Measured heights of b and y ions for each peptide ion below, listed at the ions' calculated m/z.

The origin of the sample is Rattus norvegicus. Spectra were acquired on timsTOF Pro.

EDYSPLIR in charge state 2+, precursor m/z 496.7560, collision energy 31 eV
    401.287 / 34 y3
    408.140 / 15 b3
    498.340 / 100 y4
    585.372 / 68 y5
    705.309 / 37 b6
    748.435 / 80 y6
    863.462 / 45 y7

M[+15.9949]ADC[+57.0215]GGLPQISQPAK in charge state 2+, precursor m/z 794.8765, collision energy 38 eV
    315.203 / 35 y3
    334.107 / 14 b3
    443.261 / 15 y4
    494.137 / 28 b4
    530.293 / 48 y5
    551.159 / 16 b5
    608.180 / 13 b6
    643.377 / 10 y6
    721.264 / 60 b7
    771.436 / 9 y7
    818.317 / 20 b8
    868.489 / 100 y8
    946.376 / 19 b9
    981.573 / 11 y9
    1038.594 / 13 y10
    1059.460 / 10 b10
    1095.616 / 25 y11
    1146.492 / 13 b11
    1255.646 / 9 y12
    1274.550 / 10 b12
    1370.673 / 10 y13
    1441.710 / 8 y14
    1442.640 / 3 b14

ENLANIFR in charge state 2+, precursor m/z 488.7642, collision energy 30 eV
    244.093 / 43 b2
    322.187 / 23 y2
    357.177 / 16 b3
    435.271 / 24 y3
    549.314 / 100 y4
    620.352 / 99 y5
    733.436 / 75 y6
    847.478 / 9 y7